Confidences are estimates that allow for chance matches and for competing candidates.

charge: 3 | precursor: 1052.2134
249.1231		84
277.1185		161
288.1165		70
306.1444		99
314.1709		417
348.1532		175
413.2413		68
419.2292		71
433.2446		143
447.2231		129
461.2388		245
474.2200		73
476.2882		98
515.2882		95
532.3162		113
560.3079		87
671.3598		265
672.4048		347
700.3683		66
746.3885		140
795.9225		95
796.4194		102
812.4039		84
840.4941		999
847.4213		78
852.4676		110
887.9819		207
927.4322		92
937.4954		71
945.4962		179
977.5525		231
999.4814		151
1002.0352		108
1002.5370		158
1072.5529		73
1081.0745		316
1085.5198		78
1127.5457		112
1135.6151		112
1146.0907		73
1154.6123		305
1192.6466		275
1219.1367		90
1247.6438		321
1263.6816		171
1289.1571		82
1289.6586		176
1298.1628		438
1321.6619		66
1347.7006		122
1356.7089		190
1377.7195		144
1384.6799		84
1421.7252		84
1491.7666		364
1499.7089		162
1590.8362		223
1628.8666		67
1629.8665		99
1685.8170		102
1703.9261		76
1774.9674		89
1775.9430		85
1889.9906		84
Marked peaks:
249.1231 EF-CO internal
277.1185 EF internal
306.1444 FGT internal
314.1709 b3
348.1532 AEF internal
413.2413 LDAL internal
419.2292 FGTL internal
433.2446 a4
447.2231 AEFV internal
461.2388 b4
476.2882 y4
532.3162 a5
560.3079 b5
672.4048 y6
700.3683 b7-H2O
746.3885 y15^2+
795.9225 y16^2+
796.4194 y16^2+ isotope
840.4941 y8
847.4213 b8
852.4676 y17^2+
887.9819 y18^2+
945.4962 y19^2+
977.5525 y9
1002.0352 y20^2+
1002.5370 y20^2+ isotope
1072.5529 y22-NH3^2+
1081.0745 y22^2+
1135.6151 y11
1146.0907 y23-NH3^2+
1154.6123 y23^2+
1192.6466 y12
1219.1367 y24^2+
1247.6438 y25^2+
1263.6816 y13
1289.1571 y26-H2O^2+
1289.6586 y26-NH3^2+
1298.1628 y26^2+
1347.7006 y27^2+
1377.7195 y14
1491.7666 y15
1590.8362 y16
1703.9261 y17
1774.9674 y18
1889.9906 y19
Best hit: LAEFVTGEFGTLDALVNNAGGTHPAPVTSLR
Probability correct: 99%
Theoretical neutral mass: 3153.6095 Da
Error: +2.8 ppm
Cleavages seen: 21 of 30
Protein: 3-oxacyl-ACP reductase (FRAAL0883, Q0RSB4)
Location: 65-95
Measured neutral mass: 3153.618 Da

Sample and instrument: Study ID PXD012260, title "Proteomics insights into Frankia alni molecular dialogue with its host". Taxon: Frankia alni ACN14a. The sample: strain: ACN14a. The peptides result from digestion with trypsin. Measurements were performed with Q Exactive as the instrument.